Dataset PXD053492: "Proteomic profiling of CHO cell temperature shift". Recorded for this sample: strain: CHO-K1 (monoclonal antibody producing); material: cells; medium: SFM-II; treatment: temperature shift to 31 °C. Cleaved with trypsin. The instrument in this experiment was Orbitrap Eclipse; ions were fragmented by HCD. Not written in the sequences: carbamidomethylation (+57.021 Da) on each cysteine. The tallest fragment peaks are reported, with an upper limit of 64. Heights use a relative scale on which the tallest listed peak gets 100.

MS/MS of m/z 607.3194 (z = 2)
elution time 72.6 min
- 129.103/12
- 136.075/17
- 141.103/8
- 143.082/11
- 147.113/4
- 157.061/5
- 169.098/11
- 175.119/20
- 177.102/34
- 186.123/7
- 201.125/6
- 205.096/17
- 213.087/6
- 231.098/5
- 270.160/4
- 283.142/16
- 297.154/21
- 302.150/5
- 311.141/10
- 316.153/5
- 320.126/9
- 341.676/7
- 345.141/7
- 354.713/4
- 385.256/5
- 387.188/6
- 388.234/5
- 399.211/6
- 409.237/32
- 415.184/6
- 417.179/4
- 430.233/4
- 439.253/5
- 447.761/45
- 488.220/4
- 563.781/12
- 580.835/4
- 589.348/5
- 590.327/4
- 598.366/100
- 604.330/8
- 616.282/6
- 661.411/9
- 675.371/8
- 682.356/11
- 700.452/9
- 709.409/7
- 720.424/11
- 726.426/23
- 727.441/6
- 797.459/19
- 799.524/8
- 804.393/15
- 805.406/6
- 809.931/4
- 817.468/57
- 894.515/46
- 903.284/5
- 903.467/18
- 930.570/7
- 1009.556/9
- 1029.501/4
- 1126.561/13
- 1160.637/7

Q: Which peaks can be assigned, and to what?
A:
* 175.119 = y1
* 388.234 = y3
* 598.366 = y5
* 726.426 = y6
* 797.459 = y7
* 894.515 = y8
* 447.761 = y8^2
* 1009.556 = y9
* 205.096 = b2
* 320.126 = b3
* 417.179 = b4
* 488.220 = b5
* 616.282 = b6
* 709.409 = y6-NH3
* 439.253 = y8-NH3^2
* 177.102 = a2
* 141.103 = internal-PA-CO
* 169.098 = internal-PA
* 213.087 = internal-DP
* 297.154 = internal-PAQ

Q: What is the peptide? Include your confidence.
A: GFDPAQPLNVR
Match probability: 99%
Likely co-fragmented peptide: AASDIAMTELPPTHPIR, charge 3, m/z 607.32; its peaks: b2 143.082, b4 345.141, y3 385.256, y7 817.468, y10 1160.637